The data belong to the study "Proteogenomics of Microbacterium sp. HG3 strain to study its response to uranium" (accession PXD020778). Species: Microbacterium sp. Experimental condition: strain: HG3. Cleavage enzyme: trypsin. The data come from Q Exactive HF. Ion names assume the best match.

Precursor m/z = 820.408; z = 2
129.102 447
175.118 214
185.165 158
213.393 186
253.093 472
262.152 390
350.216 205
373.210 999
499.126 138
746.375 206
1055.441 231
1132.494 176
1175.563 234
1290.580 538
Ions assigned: 373.210 y3; 1290.580 y12; 253.093 HD internal; 129.102 y1-H2O; 1175.563 y11; 746.375 y6; 350.216 b3; 185.165 a2
Possible peptides:
* LVHDGSAVDFPEPEK - 0.90
Mods: none
Molecular formula: C73H110N18O25
Theoretical neutral mass: 1638.7890 Da
Explained intensity: 71%
Bond coverage: 4 of 14
Neutral mass: 1638.801 Da